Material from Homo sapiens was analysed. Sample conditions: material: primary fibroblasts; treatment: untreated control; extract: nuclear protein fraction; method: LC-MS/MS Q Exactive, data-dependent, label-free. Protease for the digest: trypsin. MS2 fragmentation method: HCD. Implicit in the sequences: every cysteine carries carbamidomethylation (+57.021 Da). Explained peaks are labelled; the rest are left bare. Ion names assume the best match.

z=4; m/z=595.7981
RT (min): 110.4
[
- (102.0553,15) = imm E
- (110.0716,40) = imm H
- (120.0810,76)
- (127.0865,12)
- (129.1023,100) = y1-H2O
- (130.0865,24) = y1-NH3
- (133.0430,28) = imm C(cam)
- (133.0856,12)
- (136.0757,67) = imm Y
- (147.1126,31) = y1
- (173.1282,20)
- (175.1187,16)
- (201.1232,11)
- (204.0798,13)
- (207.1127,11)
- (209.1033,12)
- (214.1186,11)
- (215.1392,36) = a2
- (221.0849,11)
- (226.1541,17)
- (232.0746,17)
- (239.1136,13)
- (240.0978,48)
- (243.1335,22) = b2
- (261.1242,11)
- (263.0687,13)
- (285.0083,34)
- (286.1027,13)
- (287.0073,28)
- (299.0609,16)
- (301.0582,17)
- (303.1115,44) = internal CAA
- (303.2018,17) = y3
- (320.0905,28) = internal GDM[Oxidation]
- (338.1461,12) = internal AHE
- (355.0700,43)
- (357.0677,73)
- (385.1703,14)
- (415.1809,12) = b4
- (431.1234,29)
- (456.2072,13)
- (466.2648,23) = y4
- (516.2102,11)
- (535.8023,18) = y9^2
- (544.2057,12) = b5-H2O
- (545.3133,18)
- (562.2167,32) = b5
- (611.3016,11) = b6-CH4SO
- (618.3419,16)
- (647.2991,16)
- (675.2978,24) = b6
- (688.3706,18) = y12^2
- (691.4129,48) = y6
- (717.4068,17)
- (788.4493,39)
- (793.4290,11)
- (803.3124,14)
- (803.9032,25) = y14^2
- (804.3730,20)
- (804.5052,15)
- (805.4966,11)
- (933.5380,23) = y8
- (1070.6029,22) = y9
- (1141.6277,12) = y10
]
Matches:
- IEGDM[Oxidation]IVCAAYAHELPKYGVK: confident
Modifications: oxidation on M5 | Share of listed intensity explained: 48% | From protein: Large ribosomal subunit protein uL18 (RPL5, P46777) | Protein positions: 69-89 | Order not fixed by the main ion series: I1-E2, G3-D4, C8-A9, A10-Y11, E14-L15, P16-K17, G19-V20